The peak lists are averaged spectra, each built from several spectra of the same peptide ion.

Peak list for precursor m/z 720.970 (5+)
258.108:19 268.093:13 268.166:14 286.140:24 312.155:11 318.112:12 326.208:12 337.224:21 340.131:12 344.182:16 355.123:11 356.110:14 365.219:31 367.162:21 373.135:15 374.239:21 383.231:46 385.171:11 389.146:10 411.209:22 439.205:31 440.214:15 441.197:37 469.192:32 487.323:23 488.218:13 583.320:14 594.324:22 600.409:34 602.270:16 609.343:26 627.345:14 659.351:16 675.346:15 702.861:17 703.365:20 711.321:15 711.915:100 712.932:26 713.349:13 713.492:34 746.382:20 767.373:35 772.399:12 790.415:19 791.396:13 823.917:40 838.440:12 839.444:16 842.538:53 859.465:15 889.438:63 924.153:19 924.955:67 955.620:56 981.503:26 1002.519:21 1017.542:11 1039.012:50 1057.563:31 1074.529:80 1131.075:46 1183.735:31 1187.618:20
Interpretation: AVDMAAQLGADALILADLAMLEYAAERYPHIER
Confidence: 90%
Modified residues: none
Backbone bonds with an ion: 12 of 32
Protein match: Ubiquinone biosynthesis protein UbiU (ubiU, P45527)
Location: 80-112
Species: Escherichia coli
Order not shown by the fragments: A1-D3, M4-A5, A6-L13, Y23-R33
Fragment matches: 1074.53 (y18^2), 924.96 (y15^2), 889.44 (y14^2), 1039.01 (y17^2), 1131.08 (y19^2), 823.92 (y13^2), 767.37 (y12^2), 981.50 (y16^2), 286.14 (b3), 703.37 (y11^2 13C), 1187.62 (y20^2), 258.11 (int. ADA), 702.86 (y11^2), 488.22 (b5), 318.11 (int. DMA), 389.15 (int. DMAA)

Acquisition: organism=Escherichia coli. Ions fragmented via HCD.